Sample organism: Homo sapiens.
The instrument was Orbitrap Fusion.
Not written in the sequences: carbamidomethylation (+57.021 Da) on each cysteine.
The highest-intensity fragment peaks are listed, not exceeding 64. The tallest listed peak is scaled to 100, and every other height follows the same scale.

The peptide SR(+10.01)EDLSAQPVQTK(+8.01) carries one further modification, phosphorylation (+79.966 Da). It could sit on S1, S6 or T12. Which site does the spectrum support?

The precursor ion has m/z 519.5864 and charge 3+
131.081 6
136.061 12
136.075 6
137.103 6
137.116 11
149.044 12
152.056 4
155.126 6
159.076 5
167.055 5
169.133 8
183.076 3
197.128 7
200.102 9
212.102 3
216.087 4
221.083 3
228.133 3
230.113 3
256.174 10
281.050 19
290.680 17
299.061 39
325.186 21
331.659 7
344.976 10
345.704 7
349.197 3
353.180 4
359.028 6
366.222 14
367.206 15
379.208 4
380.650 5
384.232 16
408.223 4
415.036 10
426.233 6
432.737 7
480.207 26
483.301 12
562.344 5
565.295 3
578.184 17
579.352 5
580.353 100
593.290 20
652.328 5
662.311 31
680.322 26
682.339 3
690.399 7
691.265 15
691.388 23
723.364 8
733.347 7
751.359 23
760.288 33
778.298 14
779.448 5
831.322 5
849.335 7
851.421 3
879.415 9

S1 bears the modification, and the peptide is S(+79.97)R(+10.01)EDLSAQPVQTK(+8.01). The observation of b4 at 578.184 and b5 at 691.265 is consistent with S1 and inconsistent with S6. There is a fit between y5^2 at 290.680, b4 at 578.184 and y5 at 580.353 and S1, and none between y5^2 at 290.680, b4 at 578.184 and y5 at 580.353 and T12.

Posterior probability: 0.99
Peaks accounted for: 131.081: internal-SA-CO; 137.116: y1-H2O; 155.126: y1; 159.076: internal-SA; 169.133: internal-PV-CO; 197.128: internal-PV; 200.102: internal-AQ; 212.102: internal-QT-H2O; 228.133: internal-VQ; 230.113: internal-QT; 256.174: y2; 290.680: y5^2; 325.186: internal-QPV; 345.704: y6-H2O^2; 366.222: y3-H2O; 367.206: y3-NH3; 380.650: b6-H2O^2; 384.232: y3; 426.233: internal-PVQT; 480.207: b4-H3PO4; 483.301: y4; 562.344: y5-H2O; 578.184: b4; 580.353: y5; 593.290: b5-H3PO4; 680.322: b6-H3PO4; 690.399: y6-H2O; 691.265: b5; 691.388: y6-NH3; 751.359: b7-H3PO4; 760.288: b6-H2O; 778.298: b6; 779.448: y7; 831.322: b7-H2O; 849.335: b7; 879.415: b8-H3PO4